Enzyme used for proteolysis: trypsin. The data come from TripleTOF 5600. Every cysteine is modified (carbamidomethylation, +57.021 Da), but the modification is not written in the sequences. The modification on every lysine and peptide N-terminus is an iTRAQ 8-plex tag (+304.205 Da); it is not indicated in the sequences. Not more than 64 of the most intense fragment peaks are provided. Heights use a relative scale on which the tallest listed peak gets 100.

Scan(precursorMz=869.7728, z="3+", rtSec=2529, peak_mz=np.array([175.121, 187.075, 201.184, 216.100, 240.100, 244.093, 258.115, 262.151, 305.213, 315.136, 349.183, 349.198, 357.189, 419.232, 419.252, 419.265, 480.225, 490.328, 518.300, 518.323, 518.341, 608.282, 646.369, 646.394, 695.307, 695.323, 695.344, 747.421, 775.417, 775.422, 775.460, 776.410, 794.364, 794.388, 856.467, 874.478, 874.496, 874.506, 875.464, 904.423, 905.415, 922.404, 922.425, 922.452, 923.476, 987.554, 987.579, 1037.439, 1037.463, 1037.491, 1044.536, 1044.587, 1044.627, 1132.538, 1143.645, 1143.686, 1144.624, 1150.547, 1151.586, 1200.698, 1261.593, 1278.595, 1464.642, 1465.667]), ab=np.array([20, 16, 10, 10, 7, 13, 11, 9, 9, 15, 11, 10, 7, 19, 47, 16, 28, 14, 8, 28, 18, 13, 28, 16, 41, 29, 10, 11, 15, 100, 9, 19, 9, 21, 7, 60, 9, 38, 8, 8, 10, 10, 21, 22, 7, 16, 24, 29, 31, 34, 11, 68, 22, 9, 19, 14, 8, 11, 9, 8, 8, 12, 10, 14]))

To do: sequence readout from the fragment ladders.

In neutral form, the 3+ precursor at m/z 869.7728 has a mass of 2606.297 Da.

y-ion series, C-terminus onward, starting at 19.018 (water plus a proton):
y1 175.121: +156.103 = R
y2 262.151: +87.030 = S
y3 349.183: +87.032 = S
y4 480.225: +131.042 = M
y5 608.282: +128.057 = Q
y6 695.307: +87.025 = S
y7 794.388: +99.081 = V
y8 922.452: +128.064 = Q
y9 1037.463: +115.011 = D
y10 1150.547: +113.084 = L/I
y11 1278.595: +128.048 = Q
Difference between MH+ and the last y ion: 1328.71 = a gap that this step does not resolve

Starting from a proton (1.007), the b series reads from the N-terminus:
b1 419.252: +418.245 = N with the terminal +304.21
b2 518.323: +99.071 = V
b3 646.394: +128.071 = Q
b4 775.422: +129.028 = E
b5 874.496: +99.074 = V
b6 987.579: +113.083 = L/I
b7 1044.587: +57.008 = G

From b 1044.587, y 1278.595 and the neutral mass: 285.13 = tentatively E + R, or V + W, order unknown

These singly charged ions give only part of the sequence: NVQEVLG<285.13>QLDQVSQMSSR. Each L may be isoleucine.

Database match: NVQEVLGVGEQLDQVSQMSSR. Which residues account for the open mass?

Gap 285.13 -> VGE (285.132)
Calculated mass 2606.328 Da; observed 2606.297 Da.

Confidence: very strong
Ion assignments:
175.121  y1
216.100  int SQ
244.093  int DQ
262.151  y2
305.213  intact tag
349.183  y3
419.252  b1
480.225  y4
490.328  a2
518.323  b2
608.282  y5
646.394  b3
695.307  y6
695.323  y12-H2O 2+
775.422  b4
794.388  y7
856.467  b5-H2O
874.496  b5
904.423  y8-H2O
905.415  y8-NH3
922.452  y8
987.579  b6
1037.463  y9
1044.587  b7
1132.538  y10-H2O
1143.686  b8
1150.547  y10
1200.698  b9
1261.593  y11-NH3
1278.595  y11